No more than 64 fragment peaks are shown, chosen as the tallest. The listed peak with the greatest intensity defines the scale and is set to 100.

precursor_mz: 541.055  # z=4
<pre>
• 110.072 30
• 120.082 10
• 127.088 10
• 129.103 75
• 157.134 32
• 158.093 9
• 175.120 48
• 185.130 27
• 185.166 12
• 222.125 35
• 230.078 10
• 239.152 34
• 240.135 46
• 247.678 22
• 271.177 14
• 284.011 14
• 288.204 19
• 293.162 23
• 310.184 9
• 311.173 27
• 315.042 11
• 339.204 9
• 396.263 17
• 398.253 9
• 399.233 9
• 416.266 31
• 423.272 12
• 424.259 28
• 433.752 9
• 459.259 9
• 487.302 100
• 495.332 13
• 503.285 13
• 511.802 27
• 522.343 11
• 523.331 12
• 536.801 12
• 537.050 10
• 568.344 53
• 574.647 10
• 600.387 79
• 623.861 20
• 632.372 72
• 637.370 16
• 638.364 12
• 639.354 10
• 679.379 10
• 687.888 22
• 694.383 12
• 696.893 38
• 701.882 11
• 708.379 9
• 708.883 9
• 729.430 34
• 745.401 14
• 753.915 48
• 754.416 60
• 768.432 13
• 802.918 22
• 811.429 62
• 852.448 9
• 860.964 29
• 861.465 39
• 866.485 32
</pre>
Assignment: QKALVDNEQLRHELAQLR - 0.99
PTMs: none; Calculated mass: 2160.1763 Da; Matched intensity: 80%; Cleavages seen: 15 of 17; Taxon: Homo sapiens; Observed mass: 2160.191 Da
Labelled peaks:
m/z 110.072: H immonium
m/z 120.082: b2-H2O 2+
m/z 157.134: internal-AL-CO
m/z 158.093: y1-NH3
m/z 175.120: y1
m/z 185.130: internal-AL
m/z 230.078: internal-DN
m/z 239.152: b2-H2O
m/z 240.135: b2-NH3
m/z 271.177: y2-NH3
m/z 288.204: y2
m/z 311.173: b3-NH3
m/z 398.253: y3-H2O
m/z 399.233: y3-NH3
m/z 416.266: y3
m/z 423.272: b4-H2O
m/z 424.259: b4-NH3
m/z 433.752: y7 2+
m/z 459.259: y15 4+
m/z 487.302: y4
m/z 503.285: y8-NH3 2+
m/z 511.802: y8 2+
m/z 522.343: b5-H2O
m/z 523.331: b5-NH3
m/z 536.801: precursor-NH3 4+
m/z 537.050: precursor-NH3 4+ isotope
m/z 568.344: y9 2+
m/z 600.387: y5
m/z 623.861: y10-NH3 2+
m/z 632.372: y10 2+
m/z 637.370: b6-H2O
m/z 639.354: b11-H2O 2+
m/z 687.888: y11-H2O 2+
m/z 696.893: y11 2+
m/z 708.379: b12-NH3 2+
m/z 708.883: b12-NH3 2+ isotope
m/z 729.430: y6
m/z 745.401: y12-NH3 2+
m/z 753.915: y12 2+
m/z 754.416: y12 2+ isotope
m/z 802.918: y13-NH3 2+
m/z 811.429: y13 2+
m/z 852.448: y14-NH3 2+
m/z 860.964: y14 2+
m/z 861.465: y14 2+ isotope
m/z 866.485: y7

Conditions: The sample is from Homo sapiens. The peptides come from proteins digested with trypsin. Fragmentation | HCD.